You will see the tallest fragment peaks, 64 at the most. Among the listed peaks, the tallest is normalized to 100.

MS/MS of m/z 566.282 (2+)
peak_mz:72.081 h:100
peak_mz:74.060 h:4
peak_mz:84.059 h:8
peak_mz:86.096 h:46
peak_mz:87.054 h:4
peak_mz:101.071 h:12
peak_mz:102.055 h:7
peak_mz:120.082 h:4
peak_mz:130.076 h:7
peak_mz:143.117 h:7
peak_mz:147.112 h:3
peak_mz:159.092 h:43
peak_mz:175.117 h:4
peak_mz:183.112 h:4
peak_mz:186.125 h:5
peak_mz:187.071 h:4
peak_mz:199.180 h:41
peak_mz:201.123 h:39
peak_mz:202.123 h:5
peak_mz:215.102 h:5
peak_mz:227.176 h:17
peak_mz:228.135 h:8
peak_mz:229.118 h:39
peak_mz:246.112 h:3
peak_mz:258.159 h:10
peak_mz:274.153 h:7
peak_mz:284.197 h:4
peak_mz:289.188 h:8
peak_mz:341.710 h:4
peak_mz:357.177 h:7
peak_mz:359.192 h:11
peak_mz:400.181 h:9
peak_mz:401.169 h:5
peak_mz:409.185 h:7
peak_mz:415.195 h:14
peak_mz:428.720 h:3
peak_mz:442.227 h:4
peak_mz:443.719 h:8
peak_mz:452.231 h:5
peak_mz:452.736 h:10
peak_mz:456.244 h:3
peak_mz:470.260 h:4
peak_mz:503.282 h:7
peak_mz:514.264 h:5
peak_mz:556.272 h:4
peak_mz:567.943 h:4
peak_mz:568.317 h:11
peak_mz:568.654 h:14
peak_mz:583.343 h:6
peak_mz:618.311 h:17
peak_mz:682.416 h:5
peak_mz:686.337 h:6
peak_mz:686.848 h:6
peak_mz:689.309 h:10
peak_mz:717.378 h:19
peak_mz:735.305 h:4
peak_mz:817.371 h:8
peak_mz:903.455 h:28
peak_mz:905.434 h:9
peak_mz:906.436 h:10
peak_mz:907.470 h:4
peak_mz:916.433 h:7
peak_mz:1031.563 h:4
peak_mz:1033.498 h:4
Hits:
1. VEWVDVDAAK | secure, 99%
PTMs: none | Formula: C51H78N12O17 | Calculated monoisotopic mass: 1130.5608 Da | Share of listed intensity explained: 51% | Backbone bonds with an ion: 6 of 9 | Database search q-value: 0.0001 | From protein: Small ribosomal subunit protein uS4 (rpsD, A0A7L9GHX5) | Protein positions: 168-177 | Species: Pseudomonas taiwanensis | Measured neutral mass: 1130.549 Da | Order not shown by the fragments: V1-E2, V6-D7
Peak identities:
- 72.081: immonium V
- 102.055: immonium E
- 147.112: y1
- 159.092: immonium W
- 187.071: DA internal
- 201.123: a2
- 215.102: VD internal
- 229.118: b2
- 289.188: y3
- 357.177: VDAA internal
- 359.192: y7^2+
- 401.169: DVDA internal
- 415.195: b3
- 443.719: y8-17^2+
- 452.231: y8^2+
- 503.282: y5
- 514.264: b4
- 618.311: y6
- 717.378: y7
- 903.455: y8

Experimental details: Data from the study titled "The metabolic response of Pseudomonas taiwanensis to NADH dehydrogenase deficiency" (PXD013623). This one is from Pseudomonas taiwanensis. The study tests whether the three respiratory-chain NADH dehydrogenases of the obligate aerobe Pseudomonas taiwanensis are essential, and how knocking out their genes affects physiology and metabolism. Proteomes of wild type and knockout strains were sampled at early, mid and late exponential growth. Sample conditions: strain: VLB120; material: cells. Peptides were produced with trypsin as the protease. Which instrument? 6550 iFunnel Q-TOF LC/MS.